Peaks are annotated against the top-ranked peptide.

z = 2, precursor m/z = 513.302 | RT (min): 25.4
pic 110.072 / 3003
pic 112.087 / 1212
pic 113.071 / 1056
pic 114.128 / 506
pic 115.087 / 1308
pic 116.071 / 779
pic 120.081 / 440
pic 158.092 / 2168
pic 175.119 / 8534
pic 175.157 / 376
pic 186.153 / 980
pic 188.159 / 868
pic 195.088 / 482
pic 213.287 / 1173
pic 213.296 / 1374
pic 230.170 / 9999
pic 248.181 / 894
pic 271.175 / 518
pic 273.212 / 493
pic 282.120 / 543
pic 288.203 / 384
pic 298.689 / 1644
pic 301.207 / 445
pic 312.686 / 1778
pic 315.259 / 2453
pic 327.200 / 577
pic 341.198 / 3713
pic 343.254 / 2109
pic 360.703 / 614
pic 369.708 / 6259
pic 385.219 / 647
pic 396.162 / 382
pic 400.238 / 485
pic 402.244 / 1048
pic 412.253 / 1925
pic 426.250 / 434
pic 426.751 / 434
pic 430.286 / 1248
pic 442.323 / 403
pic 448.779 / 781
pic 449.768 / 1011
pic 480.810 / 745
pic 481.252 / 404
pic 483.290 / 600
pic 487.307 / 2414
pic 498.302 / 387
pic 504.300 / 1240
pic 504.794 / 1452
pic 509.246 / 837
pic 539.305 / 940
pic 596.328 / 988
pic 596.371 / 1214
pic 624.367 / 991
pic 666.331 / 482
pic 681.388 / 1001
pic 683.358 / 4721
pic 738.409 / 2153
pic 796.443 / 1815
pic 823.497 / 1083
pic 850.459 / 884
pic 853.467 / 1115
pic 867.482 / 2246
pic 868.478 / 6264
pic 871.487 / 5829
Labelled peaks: 110.072 [immonium H], 112.087 [immonium R-NH3], 158.092 [y1-NH3], 175.119 [y1], 195.088 [int(GH)], 230.170 [whole tag], 271.175 [y2-NH3], 282.120 [int(SGH)], 288.203 [y2], 312.686 [b4^2], 315.259 [a1], 341.198 [b5^2], 343.254 [b1], 360.703 [b6-H2O^2], 369.708 [b6^2], 385.219 [y4-NH3], 402.244 [y4], 426.250 [b7^2], 426.751 [b7^2 M+1], 430.286 [b2], 487.307 [b3], 504.300 [precursor-H2O^2], 504.794 [precursor-NH3^2], 539.305 [y5], 596.328 [y6], 596.371 [a4], 624.367 [b4], 666.331 [y7-NH3], 681.388 [b5], 683.358 [y7], 738.409 [b6]
ID: [TMT6plex]-ISGHGGLR
Probability correct: 0.99
Mods: a TMT 6/10/11-plex tag on the N-terminus | Elemental formula: C41[13C]4H77N14[15N]O12 | Share of listed intensity explained: 62% | Cleavages seen: 7 of 7 | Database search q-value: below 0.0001 | Source protein: NADH dehydrogenase [ubiquinone] 1 alpha subcomplex subunit 12 (NDUFA12, F6UTA5) | Organism: Equus caballus | Observed mass: 1024.589 Da

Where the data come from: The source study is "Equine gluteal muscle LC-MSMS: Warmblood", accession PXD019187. The sample analysed here came from Equus caballus. Conditions of this sample: strain: Warmblood; material: gluteus medius muscle; mixed groups: myofibrillar myopathy and control horses in one TMT10 set; extract: RIPA buffer protein extract, tryptic peptides. Cleavage enzyme: trypsin. The data come from Q Exactive HF.